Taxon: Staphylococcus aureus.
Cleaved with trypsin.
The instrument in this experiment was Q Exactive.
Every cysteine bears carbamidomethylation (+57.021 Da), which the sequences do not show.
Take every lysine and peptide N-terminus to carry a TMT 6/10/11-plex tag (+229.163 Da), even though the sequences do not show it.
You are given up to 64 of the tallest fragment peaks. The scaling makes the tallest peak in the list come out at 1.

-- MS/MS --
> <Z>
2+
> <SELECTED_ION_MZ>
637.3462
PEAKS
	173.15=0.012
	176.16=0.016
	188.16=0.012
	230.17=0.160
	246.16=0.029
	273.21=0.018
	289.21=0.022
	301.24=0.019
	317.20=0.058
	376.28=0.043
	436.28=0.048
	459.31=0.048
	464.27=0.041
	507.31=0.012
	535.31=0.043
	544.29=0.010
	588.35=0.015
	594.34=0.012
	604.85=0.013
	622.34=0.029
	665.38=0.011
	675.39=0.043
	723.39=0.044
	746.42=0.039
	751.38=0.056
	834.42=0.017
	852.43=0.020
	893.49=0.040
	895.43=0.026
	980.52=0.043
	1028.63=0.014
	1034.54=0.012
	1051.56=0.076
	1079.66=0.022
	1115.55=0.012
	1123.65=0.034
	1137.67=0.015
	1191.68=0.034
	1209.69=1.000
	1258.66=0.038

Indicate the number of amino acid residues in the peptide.
Residues: 7.

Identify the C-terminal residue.
Residue: lysine (K).

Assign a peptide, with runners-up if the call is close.
SFASEM(ox)K, 98%

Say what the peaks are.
{"230.17": "whole tag", "289.21": "a1", "317.20": "b1", "376.28": "y1", "436.28": "a2", "459.31": "y2-CH4SO", "464.27": "b2", "507.31": "a3", "535.31": "b3", "588.35": "y3-CH4SO", "594.34": "a4", "622.34": "b4", "675.39": "y4-CH4SO", "723.39": "a5", "746.42": "y5-CH4SO", "751.38": "b5", "834.42": "b6-CH4SO", "893.49": "y6-CH4SO"}

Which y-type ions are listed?
y1.

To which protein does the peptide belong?
Probable cell division protein WhiA (whiA, Q7A2U9), residues 2 to 8.